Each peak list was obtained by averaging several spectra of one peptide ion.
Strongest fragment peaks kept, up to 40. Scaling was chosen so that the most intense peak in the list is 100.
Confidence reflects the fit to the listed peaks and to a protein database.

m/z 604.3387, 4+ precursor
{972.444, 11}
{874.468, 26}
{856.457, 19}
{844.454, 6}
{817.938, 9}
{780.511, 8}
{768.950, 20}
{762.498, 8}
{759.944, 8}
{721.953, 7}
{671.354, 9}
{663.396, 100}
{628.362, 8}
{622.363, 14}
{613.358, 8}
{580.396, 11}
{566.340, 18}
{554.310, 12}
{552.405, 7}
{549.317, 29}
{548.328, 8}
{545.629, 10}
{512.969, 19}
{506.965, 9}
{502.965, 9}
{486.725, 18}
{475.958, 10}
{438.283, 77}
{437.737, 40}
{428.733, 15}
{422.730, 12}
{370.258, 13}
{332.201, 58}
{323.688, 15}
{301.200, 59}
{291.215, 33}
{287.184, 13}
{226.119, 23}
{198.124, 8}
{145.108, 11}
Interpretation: [iTRAQ4plex]-K[iTRAQ4plex]SS[Phospho]WDPK[iTRAQ4plex]PITVPQFK[iTRAQ4plex] (prob. 60%); else [iTRAQ4plex]-K[iTRAQ4plex]S[Phospho]SWDPK[iTRAQ4plex]PITVPQFK[iTRAQ4plex] (prob. 40%)
The fragments leave the site open.
Peak identities for the leading candidate:
- 291.22: y1
- 438.28: y2
- 566.34: y3
- 663.40: y4
- 332.20: y4++
- 721.95: y10++
- 972.44: b5
- 486.73: b5++
- 548.33: y3-H2O
- 549.32: y3-NH3
- 323.69: y4-NH3++
- 287.18: b3-H3PO4++
- 874.47: b5-H3PO4
- 437.74: b5-H3PO4++
- 622.36: b7-H3PO4++
- 817.94: b10-H2O++
- 198.12: int PQ-CO
- 226.12: int PQ
- 370.26: int PK[iTRAQ4plex]
- 580.40: int PK[iTRAQ4plex]PI
- 780.51: int PK[iTRAQ4plex]PITV
- 145.11: tag ion

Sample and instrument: In terms of species, the sample is from Mus musculus. Fragment ions were generated by HCD.